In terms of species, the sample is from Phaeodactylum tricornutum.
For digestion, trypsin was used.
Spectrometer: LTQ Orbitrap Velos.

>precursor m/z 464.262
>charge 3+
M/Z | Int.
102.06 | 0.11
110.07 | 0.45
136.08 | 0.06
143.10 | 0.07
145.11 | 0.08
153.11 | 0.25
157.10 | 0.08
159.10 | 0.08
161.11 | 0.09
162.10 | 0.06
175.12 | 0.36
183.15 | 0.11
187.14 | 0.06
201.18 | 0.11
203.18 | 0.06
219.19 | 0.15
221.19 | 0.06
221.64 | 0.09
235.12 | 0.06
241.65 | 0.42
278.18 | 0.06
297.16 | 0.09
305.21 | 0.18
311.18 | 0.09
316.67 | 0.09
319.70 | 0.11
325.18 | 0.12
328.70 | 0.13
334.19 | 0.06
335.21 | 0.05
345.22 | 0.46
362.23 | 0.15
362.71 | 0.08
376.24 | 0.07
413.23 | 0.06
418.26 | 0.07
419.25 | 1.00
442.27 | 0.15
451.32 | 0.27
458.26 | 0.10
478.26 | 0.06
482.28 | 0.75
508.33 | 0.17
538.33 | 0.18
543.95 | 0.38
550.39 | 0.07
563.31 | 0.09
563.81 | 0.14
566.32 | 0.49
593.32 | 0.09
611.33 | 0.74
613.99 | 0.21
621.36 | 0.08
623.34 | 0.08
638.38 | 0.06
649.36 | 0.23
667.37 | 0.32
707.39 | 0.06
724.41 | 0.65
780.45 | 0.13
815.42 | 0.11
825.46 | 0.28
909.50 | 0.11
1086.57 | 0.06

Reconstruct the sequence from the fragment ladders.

A precursor at m/z 464.262 with charge 3+ means a neutral mass of 1389.764 Da.

y series, read from the C-terminus, beginning at water plus a proton (19.018):
y1 175.12: +156.10 = R
y3 345.22: +170.10 = a gap that could be A + V, or G + L/I
y4 482.28: +137.06 = H
y5 611.33: +129.05 = E
y6 724.41: +113.08 = L/I
y7 825.46: +101.05 = T
From the last y ion to the intact peptide (MH+): 565.31 = a gap that could be F + N, after taking off the terminal +304.21

b ions, from the N-terminus, starting at a proton (1.007):
b1 419.25: +418.24 = N with the terminal +304.21
b2 566.32: +147.07 = F
b3 667.37: +101.05 = T
b4 780.45: +113.08 = L/I
b5 909.50: +129.05 = E

What the steps support is (+304.21)-NFTLEH<170.10>R; they leave the rest open. Each L may be isoleucine.

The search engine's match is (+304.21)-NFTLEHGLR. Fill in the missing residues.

- GL: calculated 170.106, observed 170.10
The whole peptide comes to 1389.767 Da, against 1389.764 measured.

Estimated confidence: confident, 99%
Peak annotations:
175.12,y1
345.22,y3
482.28,y4
241.65,y4++
611.33,y5
724.41,y6
362.71,y6++
825.46,y7
413.23,y7++
419.25,b1
566.32,b2
667.37,b3
780.45,b4
909.50,b5
593.32,y5-H2O
297.16,y5-H2O++
707.39,y6-NH3
478.26,y8-NH3++
649.36,b3-H2O
538.33,a2
458.26,precursor-H2O+++
102.06,immonium E
110.07,immonium H